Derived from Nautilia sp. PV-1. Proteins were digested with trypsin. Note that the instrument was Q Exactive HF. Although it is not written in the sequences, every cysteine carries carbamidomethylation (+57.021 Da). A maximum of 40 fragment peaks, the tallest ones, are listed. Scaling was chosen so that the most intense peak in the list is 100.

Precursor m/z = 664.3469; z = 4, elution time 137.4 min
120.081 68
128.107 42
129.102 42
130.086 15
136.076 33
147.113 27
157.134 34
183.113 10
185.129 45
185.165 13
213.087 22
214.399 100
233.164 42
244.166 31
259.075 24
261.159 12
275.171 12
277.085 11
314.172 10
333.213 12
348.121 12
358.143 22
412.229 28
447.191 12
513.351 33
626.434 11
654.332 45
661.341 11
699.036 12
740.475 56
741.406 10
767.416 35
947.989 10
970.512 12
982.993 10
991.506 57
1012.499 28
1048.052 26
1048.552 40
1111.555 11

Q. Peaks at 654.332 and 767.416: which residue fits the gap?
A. For a gap of 113.084, the match is leucine or isoleucine (L/I), with residue mass 113.084.

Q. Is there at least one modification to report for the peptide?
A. Yes. Present: oxidation on M4.

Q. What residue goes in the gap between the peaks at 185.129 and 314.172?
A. That is a gap of 129.043, so it matches glutamate (E) (residue mass 129.043).

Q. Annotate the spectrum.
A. {"y1-H2O": 129.102, "y1-NH3": 130.086, "y1": 147.113, "a2": 157.134, "b2": 185.129, "y3": 275.171, "b3": 314.172, "internal AEM[Oxidation]": 348.121, "y4": 412.229, "internal AEM[Oxidation]V": 447.191, "y6": 654.332, "y18+++": 661.341, "y19+++": 699.036, "y13++": 741.406, "y7": 767.416, "y17++": 947.989, "y18-NH3++": 982.993, "y18++": 991.506, "y9": 1012.499, "y19++": 1048.052, "y19++ M+1": 1048.552, "y10": 1111.555}

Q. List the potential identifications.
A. IAEM[Oxidation]VLSGEINKEIVNMLNQHGAK [0.99]

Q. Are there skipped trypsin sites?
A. Count: 1. Location: after K12.

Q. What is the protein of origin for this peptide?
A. Acetylglutamate kinase (argB, B9L987, Nautilia profundicola), residues 95 to 118.

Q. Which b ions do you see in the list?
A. b2 and b3.